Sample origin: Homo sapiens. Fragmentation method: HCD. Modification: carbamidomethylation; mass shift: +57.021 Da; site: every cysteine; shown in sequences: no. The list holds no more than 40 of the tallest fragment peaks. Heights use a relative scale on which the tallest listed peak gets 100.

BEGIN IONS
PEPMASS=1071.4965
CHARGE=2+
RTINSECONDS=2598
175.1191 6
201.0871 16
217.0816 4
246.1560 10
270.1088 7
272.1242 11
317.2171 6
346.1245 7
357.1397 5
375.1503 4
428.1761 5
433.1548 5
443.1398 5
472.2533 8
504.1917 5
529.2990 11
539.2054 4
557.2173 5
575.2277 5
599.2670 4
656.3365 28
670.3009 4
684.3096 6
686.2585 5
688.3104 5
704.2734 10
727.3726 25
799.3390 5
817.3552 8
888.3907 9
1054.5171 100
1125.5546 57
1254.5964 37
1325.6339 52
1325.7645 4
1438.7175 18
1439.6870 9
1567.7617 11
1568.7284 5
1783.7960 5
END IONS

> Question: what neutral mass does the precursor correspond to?
Taking the proton mass 1.00728 off the m/z and then multiplying by 2 gives 2140.978 Da.

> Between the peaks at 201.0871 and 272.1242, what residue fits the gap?
The spacing of 71.0371 matches alanine (A), whose residue mass is 71.0371.

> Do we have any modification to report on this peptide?
The answer is no.

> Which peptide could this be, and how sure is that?
AEASSEELAEAPTEAPSPEAR
Estimated probability: 99%
Lower-ranked matches: none in contention

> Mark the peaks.
175.12: y_1+, 246.16: y_2+, 472.25: y_4+, 656.34: y_6+, 727.37: y_7+, 1054.52: y_10+, 1125.55: y_11+, 1254.60: y_12+, 1325.63: y_13+, 1438.72: y_14+, 1567.76: y_15+, 201.09: b_2+, 272.12: b_3+, 575.23: b_6+, 704.27: b_7+, 817.36: b_8+, 888.39: b_9+, 428.18: b_5-H2O+, 557.22: b_6-H2O+, 686.26: b_7-H2O+, 217.08: int SE, 346.12: int SEE, 375.15: int EASS, 433.15: int SSEE

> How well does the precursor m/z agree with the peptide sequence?
Theoretical m/z = 1071.4953, thus error = +1.1 ppm.

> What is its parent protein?
Scaffold attachment factor B1 (SAFB, Q15424), residues 328 to 348 (not unique: other genes encoding it, 1).